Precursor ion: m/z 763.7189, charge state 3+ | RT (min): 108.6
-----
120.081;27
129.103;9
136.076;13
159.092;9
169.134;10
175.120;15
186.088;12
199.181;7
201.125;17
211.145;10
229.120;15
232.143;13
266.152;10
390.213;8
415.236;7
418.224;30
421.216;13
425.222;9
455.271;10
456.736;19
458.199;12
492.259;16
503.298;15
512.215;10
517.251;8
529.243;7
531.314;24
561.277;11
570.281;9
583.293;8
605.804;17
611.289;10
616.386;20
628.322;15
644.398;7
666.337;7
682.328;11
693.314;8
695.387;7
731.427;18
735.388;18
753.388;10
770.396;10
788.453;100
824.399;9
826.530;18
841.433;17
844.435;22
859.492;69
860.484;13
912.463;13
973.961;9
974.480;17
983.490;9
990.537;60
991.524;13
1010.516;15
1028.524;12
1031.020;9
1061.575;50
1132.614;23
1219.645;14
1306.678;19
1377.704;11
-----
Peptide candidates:
- ANSNAAVAAAAASSAAMAGSLLWGR, near certain
Mass error: +0.7 ppm
Species: Toxoplasma gondii
Neutral mass: 2288.135 Da
Residues the ladder does not order: A1-N2, S3-A5
Marked peaks: 159.092 (imm. W), 175.120 (y1), 186.088 (b2), 201.125 (internal SL), 232.143 (y2), 266.152 (y4++), 418.224 (y3), 458.199 (b5), 512.215 (b6-NH3), 529.243 (b6), 531.314 (y4), 611.289 (b7-NH3), 628.322 (b7), 644.398 (y5), 682.328 (b8-NH3), 731.427 (y6), 770.396 (b9), 788.453 (y7), 824.399 (b10-NH3), 841.433 (b10), 859.492 (y8), 912.463 (b11), 983.490 (b12), 990.537 (y9), 1061.575 (y10), 1132.614 (y11), 1219.645 (y12), 1306.678 (y13), 1377.704 (y14)

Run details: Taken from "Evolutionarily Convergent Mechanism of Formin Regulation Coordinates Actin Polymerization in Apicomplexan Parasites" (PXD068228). Species sampled: Toxoplasma gondii ME49. Conditions of this sample: strain: ME49; extract: in-gel tryptic digest. The protein sample was treated with trypsin for digestion. Instrument for these spectra: Orbitrap Eclipse.